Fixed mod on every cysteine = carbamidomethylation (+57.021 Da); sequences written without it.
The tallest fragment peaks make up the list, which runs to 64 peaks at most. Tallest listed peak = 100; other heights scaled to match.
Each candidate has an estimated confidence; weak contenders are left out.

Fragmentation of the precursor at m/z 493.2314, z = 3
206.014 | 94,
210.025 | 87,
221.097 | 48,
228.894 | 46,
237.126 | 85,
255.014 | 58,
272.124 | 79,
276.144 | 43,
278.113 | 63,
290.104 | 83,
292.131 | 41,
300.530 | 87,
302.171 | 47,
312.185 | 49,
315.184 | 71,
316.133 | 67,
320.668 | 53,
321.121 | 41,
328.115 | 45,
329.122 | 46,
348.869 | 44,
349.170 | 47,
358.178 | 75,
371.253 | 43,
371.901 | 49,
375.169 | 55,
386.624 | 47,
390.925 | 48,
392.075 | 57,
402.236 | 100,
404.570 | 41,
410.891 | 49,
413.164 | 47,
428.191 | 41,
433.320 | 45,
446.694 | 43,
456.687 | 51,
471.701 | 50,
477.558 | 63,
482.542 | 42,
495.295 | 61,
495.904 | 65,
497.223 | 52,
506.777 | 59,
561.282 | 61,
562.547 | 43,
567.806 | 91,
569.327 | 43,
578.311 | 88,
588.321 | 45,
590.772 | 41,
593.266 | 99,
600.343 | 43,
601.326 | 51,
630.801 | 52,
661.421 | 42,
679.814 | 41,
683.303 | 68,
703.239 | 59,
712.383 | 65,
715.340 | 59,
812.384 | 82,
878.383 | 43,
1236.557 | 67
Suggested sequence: NSGFIM[Oxidation]PDHQSTK
Probability: 75%
Other contenders: none
Observed mass: 1476.672 Da
Fragment annotation: 349.170 = y6-H2O++, 358.178 = y6++, 471.701 = y8-NH3++, 715.340 = y6, 812.384 = y7, 878.383 = b8

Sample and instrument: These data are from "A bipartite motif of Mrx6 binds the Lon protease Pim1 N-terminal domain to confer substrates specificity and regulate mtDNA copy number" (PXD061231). The sample was obtained from Saccharomyces cerevisiae. Conditions of this sample: material: mitochondria. The protein sample was treated with trypsin for digestion. The instrument was impact II. Fragments with a clear isotope pattern were recalculated as singly charged ions.